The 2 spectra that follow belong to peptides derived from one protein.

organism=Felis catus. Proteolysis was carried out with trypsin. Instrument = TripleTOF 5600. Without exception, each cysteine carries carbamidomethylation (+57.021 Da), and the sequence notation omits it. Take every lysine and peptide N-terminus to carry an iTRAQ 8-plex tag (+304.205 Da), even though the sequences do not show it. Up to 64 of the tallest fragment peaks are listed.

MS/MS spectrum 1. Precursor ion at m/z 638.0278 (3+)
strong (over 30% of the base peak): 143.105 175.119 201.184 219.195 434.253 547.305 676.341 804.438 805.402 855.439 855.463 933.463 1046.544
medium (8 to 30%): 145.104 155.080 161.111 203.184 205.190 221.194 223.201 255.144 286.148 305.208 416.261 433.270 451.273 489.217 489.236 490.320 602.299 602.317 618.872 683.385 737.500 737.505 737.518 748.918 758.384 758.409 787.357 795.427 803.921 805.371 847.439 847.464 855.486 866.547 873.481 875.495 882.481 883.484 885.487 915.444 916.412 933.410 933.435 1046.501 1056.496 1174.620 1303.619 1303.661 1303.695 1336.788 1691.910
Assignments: 175.12 y1, 286.15 y2-NH3, 416.26 y3, 434.25 b1, 490.32 b3 2+, 547.31 y4, 618.87 b5 2+, 676.34 y5, 683.39 b6 2+, 748.92 b7 2+, 805.40 y6, 866.55 b2, 915.44 y7-H2O, 916.41 y7-NH3, 933.44 y7, 1046.54 y8
Putative IDs:
#1 EKLQEEMLQR: 99%

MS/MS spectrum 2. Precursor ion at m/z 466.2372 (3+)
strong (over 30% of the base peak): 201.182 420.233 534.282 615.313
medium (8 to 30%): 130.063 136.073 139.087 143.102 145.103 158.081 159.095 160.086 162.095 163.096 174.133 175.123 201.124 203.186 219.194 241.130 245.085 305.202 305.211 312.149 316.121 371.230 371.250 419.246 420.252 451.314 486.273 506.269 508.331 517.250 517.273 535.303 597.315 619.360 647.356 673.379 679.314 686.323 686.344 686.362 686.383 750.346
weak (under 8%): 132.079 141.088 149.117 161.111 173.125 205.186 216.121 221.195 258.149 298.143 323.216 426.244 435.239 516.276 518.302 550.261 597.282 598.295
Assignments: 305.21 tag ion, 420.23 b1, 435.24 y3, 516.28 b2-H2O, 517.25 b2-NH3, 534.28 b2, 550.26 y4, 615.31 y5-CH4SO, 619.36 a3, 647.36 b3, 679.31 y5, 686.34 y6-CH4SO, 750.35 y6
Putative IDs:
#1 DNLAEDIM(+15.99)R: 99%

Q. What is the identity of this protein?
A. Vimentin (VIM, A0ABI7YXG4).

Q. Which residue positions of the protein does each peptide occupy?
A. DNLAEDIMR (176-184), EKLQEEMLQR (187-196).

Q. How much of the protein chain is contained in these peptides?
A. 19 of 466 residues, which is 4%.